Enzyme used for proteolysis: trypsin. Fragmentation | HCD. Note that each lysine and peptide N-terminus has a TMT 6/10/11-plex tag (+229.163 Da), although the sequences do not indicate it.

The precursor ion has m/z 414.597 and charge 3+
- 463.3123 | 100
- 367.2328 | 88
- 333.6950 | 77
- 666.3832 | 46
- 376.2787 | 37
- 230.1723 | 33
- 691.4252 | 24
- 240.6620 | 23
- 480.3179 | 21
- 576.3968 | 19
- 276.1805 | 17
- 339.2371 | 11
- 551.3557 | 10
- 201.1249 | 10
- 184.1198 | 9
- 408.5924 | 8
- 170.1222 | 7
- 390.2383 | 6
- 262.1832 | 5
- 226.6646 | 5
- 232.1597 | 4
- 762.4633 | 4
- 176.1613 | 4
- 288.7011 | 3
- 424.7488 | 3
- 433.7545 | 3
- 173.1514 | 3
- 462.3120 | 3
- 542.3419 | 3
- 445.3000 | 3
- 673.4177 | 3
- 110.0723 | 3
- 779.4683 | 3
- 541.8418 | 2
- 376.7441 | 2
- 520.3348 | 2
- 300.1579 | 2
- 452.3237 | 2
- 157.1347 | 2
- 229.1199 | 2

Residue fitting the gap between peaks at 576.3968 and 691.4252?
Difference 115.0284, in line with aspartate (D) (residue mass 115.0269).

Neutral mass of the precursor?
It comes to 1240.769 Da, via (m/z − 1.00728) × 3.

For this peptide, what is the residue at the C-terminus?
K (lysine).

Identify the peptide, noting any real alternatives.
HLADLSK 99%

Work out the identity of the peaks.
y1+ +K	376.2787
y2+ +S	463.3123
y2++	232.1597
y3+ +L	576.3968
y3++	288.7011
y4+ +D	691.4252
y5+ +A	762.4633
b1+ +H	367.2328
b1++	184.1198
b2+ +L	480.3179
b2++	240.6620
b3+ +A	551.3557
b3++	276.1805
b4+ +D	666.3832
b4++	333.6950
b5+ +L	779.4683
b5++	390.2383
b6++ +S	433.7545
y2-H2O+	445.3000
y4-H2O+	673.4177
b2-H2O+	462.3120
b6-H2O++	424.7488
a1+	339.2371
a2+	452.3237
precursor-H2O+++	408.5924
int LS	201.1249
int DL	229.1199
int LAD	300.1579
H immonium	110.0723
whole tag	230.1723

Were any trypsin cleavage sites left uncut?
None.